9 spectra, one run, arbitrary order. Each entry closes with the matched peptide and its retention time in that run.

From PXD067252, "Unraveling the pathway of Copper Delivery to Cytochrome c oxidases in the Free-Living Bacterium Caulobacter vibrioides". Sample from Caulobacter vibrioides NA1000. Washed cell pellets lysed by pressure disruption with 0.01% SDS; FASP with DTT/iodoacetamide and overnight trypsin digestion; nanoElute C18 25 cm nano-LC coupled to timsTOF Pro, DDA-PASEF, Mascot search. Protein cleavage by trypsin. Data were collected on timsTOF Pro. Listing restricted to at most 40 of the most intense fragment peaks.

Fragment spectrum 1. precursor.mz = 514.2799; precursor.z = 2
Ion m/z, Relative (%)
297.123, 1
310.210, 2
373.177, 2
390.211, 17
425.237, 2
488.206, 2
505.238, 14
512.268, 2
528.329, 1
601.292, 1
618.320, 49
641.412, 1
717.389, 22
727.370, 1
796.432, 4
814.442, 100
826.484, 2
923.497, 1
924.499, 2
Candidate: NVPVLDSGAR
Assignment confidence: very strong
Close rivals: none
Marked peaks: internal PVL 310.210 | y4 390.211 | internal PVLD 425.237 | y5-17 488.206 | y5 505.238 | internal PVLDS 512.268 | y6-17 601.292 | y6 618.320 | y7 717.389 | y8-18 796.432 | y8 814.442
Eluted at 26.9 min

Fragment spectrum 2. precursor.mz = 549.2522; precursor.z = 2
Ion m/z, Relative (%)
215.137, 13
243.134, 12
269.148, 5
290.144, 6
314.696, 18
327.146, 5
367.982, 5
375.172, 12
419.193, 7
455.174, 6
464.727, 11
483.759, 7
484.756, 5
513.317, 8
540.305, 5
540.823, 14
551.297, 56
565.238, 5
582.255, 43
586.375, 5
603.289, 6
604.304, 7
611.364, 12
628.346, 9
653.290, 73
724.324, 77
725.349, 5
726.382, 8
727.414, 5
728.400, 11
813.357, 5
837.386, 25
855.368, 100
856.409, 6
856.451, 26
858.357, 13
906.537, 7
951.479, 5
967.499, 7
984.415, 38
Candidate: IEMAAYEDR
Assignment confidence: very strong
Close rivals: none
Marked peaks: a2 215.137 | b2 243.134 | y2 290.144 | y5^2 327.146 | y3 419.193 | y4 582.255 | y5 653.290 | y6 724.324 | y7 855.368 | y8 984.415
Probably mixed in: LQEVDAPAVR/2 at m/z 549.30, with y5 513.317 | y6 628.346 | y7 727.414 | y8 856.451
Eluted at 24.8 min

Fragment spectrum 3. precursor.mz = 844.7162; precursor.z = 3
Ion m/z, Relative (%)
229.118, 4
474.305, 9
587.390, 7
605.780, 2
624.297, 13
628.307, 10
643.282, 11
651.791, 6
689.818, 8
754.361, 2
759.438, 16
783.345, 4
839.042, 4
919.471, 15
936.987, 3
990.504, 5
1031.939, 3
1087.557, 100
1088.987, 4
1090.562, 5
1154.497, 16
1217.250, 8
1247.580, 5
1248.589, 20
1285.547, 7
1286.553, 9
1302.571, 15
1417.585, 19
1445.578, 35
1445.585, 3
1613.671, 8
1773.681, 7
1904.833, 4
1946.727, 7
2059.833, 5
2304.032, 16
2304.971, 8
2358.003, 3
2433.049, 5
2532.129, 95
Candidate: VEGADRPGADGEMC(+57.02)PAC(+57.02)GDLSLVR
Assignment confidence: very strong
Close rivals: none
Marked peaks: b2 229.118 | y4 474.305 | y5 587.390 | y11^2 624.297 | b6 628.307 | b13^2 643.282 | y12^2 689.818 | y7 759.438 | precursor-17^3 839.042 | y8 919.471 | y9 990.504 | y10 1087.557 | b12 1154.497 | y11 1247.580 | b13 1285.547 | b13+i 1286.553 | a14 1417.585 | b14 1445.578 | b16 1613.671 | b17 1773.681 | y18 1904.833 | y22 2304.032 | b23 2358.003 | y23 2433.049 | precursor 2532.129
Eluted at 34.0 min

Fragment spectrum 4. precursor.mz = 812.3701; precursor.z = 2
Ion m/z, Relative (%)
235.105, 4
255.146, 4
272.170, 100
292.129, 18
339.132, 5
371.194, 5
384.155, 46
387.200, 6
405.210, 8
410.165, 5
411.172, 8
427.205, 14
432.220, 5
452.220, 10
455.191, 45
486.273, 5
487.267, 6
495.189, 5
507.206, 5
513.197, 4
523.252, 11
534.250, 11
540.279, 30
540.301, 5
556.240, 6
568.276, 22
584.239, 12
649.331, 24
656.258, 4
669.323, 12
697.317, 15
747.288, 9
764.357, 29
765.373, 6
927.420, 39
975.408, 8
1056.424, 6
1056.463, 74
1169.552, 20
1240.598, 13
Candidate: YGYAIEYDYVDPR
Assignment confidence: very strong
Close rivals: none
Marked peaks: internal YA 235.105 | y2-17 255.146 | y2 272.170 | internal GYA 292.129 | b3 384.155 | y3 387.200 | internal GYAI 405.210 | b4 455.191 | y4 486.273 | a5 540.279 | b5 568.276 | y5 649.331 | a6 669.323 | b6 697.317 | y6 764.357 | y7 927.420 | b8 975.408 | y8 1056.463 | y9 1169.552 | y10 1240.598
Eluted at 36.4 min

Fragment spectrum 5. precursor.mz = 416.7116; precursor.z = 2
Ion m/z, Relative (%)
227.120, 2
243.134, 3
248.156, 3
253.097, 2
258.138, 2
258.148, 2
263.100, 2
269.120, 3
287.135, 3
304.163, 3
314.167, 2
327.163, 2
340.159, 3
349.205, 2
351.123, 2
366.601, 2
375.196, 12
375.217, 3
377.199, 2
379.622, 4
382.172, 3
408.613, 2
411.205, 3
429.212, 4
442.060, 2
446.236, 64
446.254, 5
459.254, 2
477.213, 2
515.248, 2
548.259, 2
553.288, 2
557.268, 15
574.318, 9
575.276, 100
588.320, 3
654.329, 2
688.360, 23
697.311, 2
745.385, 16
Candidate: SGLEAAER
Assignment confidence: very strong
Close rivals: none
Marked peaks: internal LE 243.134 | b3 258.148 | y2-17 287.135 | y2 304.163 | y3 375.196 | y4-17 429.212 | y4 446.236 | y5-18 557.268 | y5 575.276 | y6 688.360 | y7 745.385
Eluted at 15.5 min

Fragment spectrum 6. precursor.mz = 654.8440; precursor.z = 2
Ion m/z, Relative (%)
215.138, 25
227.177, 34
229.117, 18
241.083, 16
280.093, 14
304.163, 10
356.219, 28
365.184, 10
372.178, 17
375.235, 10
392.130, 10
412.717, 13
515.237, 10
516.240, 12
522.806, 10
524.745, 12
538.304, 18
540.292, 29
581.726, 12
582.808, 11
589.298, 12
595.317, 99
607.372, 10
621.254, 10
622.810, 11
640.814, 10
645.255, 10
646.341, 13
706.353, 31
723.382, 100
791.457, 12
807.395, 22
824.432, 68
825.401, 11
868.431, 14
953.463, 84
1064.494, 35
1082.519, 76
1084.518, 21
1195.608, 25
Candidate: LLEETQGYISR
Assignment confidence: very strong
Close rivals: none
Marked peaks: b2 227.177 | b3 356.219 | internal LEE 372.178 | y3 375.235 | y7^2 412.717 | y4 538.304 | y10-18^2 589.298 | y5 595.317 | precursor-17^2 646.341 | y6-17 706.353 | y6 723.382 | y7-17 807.395 | y7 824.432 | y8 953.463 | y9-18 1064.494 | y9 1082.519 | y10 1195.608
Eluted at 29.3 min

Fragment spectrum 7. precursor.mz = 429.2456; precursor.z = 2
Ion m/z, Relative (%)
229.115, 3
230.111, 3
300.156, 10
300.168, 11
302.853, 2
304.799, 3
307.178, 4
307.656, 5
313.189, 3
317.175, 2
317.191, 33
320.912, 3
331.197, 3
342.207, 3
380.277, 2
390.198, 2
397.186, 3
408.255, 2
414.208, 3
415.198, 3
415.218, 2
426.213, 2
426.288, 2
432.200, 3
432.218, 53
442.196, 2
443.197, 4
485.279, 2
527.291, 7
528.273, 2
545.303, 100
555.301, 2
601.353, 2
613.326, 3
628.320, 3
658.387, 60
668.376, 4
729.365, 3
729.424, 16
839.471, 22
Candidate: QAILDAAR
Assignment confidence: very strong
Close rivals: none
Marked peaks: internal LDA 300.156 | y3-17 300.168 | b3 313.189 | y3 317.191 | y4-18 414.208 | y4 432.218 | y5-18 527.291 | y5-17 528.273 | y5 545.303 | y6 658.387 | y7 729.424
Eluted at 23.6 min

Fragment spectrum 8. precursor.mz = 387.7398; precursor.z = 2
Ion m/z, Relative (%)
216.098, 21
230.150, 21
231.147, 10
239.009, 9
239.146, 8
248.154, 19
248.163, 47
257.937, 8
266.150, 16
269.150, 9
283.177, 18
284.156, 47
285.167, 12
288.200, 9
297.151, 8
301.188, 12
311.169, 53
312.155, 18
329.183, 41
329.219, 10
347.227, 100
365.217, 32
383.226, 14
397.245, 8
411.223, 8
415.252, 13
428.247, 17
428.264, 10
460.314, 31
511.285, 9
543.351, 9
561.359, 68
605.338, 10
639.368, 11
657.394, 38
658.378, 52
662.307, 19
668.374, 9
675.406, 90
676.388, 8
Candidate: VNTIVTK
Assignment confidence: very strong
Close rivals: none
Marked peaks: internal NT 216.098 | y2-18 230.150 | y2 248.163 | b3-18 297.151 | internal NTI-18 311.169 | internal NTI 329.183 | y3-18 329.219 | y3 347.227 | b4-17 411.223 | internal TIVT 415.252 | b4 428.247 | y4 460.314 | y5-18 543.351 | y5 561.359 | y6-18 657.394 | y6-17 658.378 | y6 675.406
Eluted at 18.2 min

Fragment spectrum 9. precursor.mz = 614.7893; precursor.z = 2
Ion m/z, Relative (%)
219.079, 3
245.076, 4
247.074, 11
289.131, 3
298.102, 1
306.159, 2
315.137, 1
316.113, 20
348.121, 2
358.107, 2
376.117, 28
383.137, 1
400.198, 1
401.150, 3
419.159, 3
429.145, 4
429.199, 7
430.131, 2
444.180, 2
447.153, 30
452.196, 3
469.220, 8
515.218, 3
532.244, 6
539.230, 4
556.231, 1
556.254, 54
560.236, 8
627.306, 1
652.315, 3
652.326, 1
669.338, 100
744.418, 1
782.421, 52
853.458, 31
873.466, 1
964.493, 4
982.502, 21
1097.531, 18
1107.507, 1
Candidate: MDEAIISYMR
Assignment confidence: very strong
Close rivals: none
Marked peaks: a2 219.079 | internal DE 245.076 | b2 247.074 | y2-17 289.131 | internal DEA-18 298.102 | y2 306.159 | internal DEA 316.113 | a3 348.121 | b3-18 358.107 | b3 376.117 | a4 419.159 | b4-18 429.145 | internal DEAI 429.199 | b4 447.153 | y3-17 452.196 | y3 469.220 | a5 532.244 | y4-17 539.230 | y4 556.254 | b5 560.236 | y5-17 652.315 | y5 669.338 | y6 782.421 | y7 853.458 | y8-18 964.493 | y8 982.502 | y9 1097.531
Eluted at 37.0 min